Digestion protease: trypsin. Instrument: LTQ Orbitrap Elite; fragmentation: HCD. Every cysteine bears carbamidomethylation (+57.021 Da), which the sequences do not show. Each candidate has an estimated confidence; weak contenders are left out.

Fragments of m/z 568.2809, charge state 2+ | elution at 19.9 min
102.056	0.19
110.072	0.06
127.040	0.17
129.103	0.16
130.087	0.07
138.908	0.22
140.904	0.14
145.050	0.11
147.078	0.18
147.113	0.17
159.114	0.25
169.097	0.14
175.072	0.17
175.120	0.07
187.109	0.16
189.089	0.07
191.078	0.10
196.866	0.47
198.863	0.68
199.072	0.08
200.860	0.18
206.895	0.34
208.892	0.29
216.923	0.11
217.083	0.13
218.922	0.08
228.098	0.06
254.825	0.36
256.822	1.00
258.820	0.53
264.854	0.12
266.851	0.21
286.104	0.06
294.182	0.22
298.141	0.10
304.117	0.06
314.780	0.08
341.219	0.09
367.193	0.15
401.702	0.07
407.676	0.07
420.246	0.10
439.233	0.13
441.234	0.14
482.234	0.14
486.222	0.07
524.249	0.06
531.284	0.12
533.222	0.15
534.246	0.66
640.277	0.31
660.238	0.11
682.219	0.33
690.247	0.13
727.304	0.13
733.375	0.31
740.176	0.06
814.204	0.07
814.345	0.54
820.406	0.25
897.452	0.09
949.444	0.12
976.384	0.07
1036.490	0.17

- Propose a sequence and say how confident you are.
  VSESPSETATK
Confidence: very high

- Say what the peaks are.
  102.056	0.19 immonium E
110.072	0.06 ?
127.040	0.17 ?
129.103	0.16 y1-18
130.087	0.07 y1-17
138.908	0.22 ?
140.904	0.14 ?
145.050	0.11 ?
147.078	0.18 ?
147.113	0.17 y1
159.114	0.25 a2
169.097	0.14 b2-18
175.072	0.17 ?
175.120	0.07 ?
187.109	0.16 b2
189.089	0.07 ?
191.078	0.10 ?
196.866	0.47 ?
198.863	0.68 ?
199.072	0.08 ?
200.860	0.18 ?
206.895	0.34 ?
208.892	0.29 ?
216.923	0.11 ?
217.083	0.13 ?
218.922	0.08 ?
228.098	0.06 ?
254.825	0.36 ?
256.822	1.00 ?
258.820	0.53 ?
264.854	0.12 ?
266.851	0.21 ?
286.104	0.06 ?
294.182	0.22 ?
298.141	0.10 b3-18
304.117	0.06 ?
314.780	0.08 ?
341.219	0.09 ?
367.193	0.15 y7^2
401.702	0.07 y8-18^2
407.676	0.07 ?
420.246	0.10 y4
439.233	0.13 ?
441.234	0.14 ?
482.234	0.14 b5-18
486.222	0.07 ?
524.249	0.06 ?
531.284	0.12 y5-18
533.222	0.15 ?
534.246	0.66 ?
640.277	0.31 ?
660.238	0.11 ?
682.219	0.33 ?
690.247	0.13 ?
727.304	0.13 ?
733.375	0.31 y7
740.176	0.06 ?
814.204	0.07 ?
814.345	0.54 ?
820.406	0.25 y8
897.452	0.09 ?
949.444	0.12 y9
976.384	0.07 ?
1036.490	0.17 y10

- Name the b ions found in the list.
  b2.

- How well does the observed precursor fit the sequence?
  theoretical_mz=568.2775; error=+6.0 ppm.

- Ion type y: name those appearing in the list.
  y1, y4, y7, y8, y9 and y10.

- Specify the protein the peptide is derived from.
  OPA3-like protein (CAALFM_C303270WA, Q5AEE2), residues 141 to 151.